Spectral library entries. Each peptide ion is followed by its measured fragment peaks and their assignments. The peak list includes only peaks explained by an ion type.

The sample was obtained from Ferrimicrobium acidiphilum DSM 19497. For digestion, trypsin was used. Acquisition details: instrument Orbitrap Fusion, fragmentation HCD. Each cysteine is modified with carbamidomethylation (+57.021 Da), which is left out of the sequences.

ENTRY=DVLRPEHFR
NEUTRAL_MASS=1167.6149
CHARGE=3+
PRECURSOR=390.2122
Ion m/z	height	Ion
110.071	0.03	imm(H)
112.087	0.01	imm(R-NH3)
120.080	0.02	imm(F)
175.119	0.06	y1
187.108	0.51	a2
215.102	0.03	b2
230.126	0.02	y3²⁺
270.193	0.04	int LR
305.160	0.03	y2-NH3
322.187	0.06	y2
343.175	0.03	y5²⁺
351.870	0.04	y8³⁺
384.210	0.02	p-H2O³⁺
412.712	0.03	y6-NH3²⁺
421.225	0.10	y6²⁺
459.246	0.06	y3
468.759	0.03	y7-H2O²⁺
469.257	0.04	y7-NH3²⁺
477.766	1.00	y7²⁺
527.300	0.09	y8²⁺
588.286	0.04	y4
668.310	0.02	y5-NH3
685.339	0.20	y5
710.386	0.02	b6
Assignment confidence: 0.99

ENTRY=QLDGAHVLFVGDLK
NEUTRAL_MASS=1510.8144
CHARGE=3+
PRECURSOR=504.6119
Ion m/z	height	Ion
129.102	0.14	y1-H2O
130.087	0.13	y1-NH3
147.113	0.25	y1
214.155	0.18	a2
260.197	0.72	y2
302.645	0.32	b6-H2O²⁺
352.178	0.19	b7-H2O²⁺
408.725	0.14	b8-H2O²⁺
432.247	0.47	y4
467.223	0.21	b5-H2O
482.261	0.16	b9-H2O²⁺
498.610	0.69	p-H2O³⁺
514.302	0.19	y9²⁺
531.316	0.47	y5
578.333	0.47	y11²⁺
604.285	0.31	b6-H2O
617.818	0.27	b12-H2O²⁺
635.844	1.00	y12²⁺
678.383	0.79	y6
692.390	0.20	y13²⁺
704.337	0.49	b7-NH3
791.469	0.75	y7
817.429	0.45	b8-NH3
890.534	0.28	y8
964.492	0.19	b9-NH3
Assignment confidence: 0.99

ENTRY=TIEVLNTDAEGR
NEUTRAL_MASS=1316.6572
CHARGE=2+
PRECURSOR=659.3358
Ion m/z	height	Ion
175.121	0.06	y1
187.144	0.78	a2
215.140	0.37	b2
229.119	0.07	int EV
232.142	0.09	y2
243.134	0.05	int IE
342.201	0.07	int IEV
344.182	0.38	b3
415.255	0.08	a4
425.239	0.07	b4-H2O
432.222	0.12	y4
438.213	0.07	y8²⁺
443.254	0.23	b4
543.763	0.06	y10-NH3²⁺
547.248	0.15	y5
648.300	0.21	y6
744.324	0.07	y7-H2O
745.314	0.10	y7-NH3
762.340	0.76	y7
875.425	0.89	y8
974.490	0.50	y9
1086.510	0.10	y10-NH3
1103.537	1.00	y10
Assignment confidence: 0.99

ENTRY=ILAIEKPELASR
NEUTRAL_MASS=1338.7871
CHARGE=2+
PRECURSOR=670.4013
Ion m/z	height	Ion
199.182	0.18	a2
227.176	0.33	b2
298.213	0.44	b3
557.321	0.24	y10²⁺
613.854	0.15	y11²⁺
672.371	1.00	y6
800.468	0.26	y7
929.505	0.56	y8
1042.599	0.22	y9
1113.631	0.37	y10
1114.627	0.46	y10 isotope
Assignment confidence: 0.99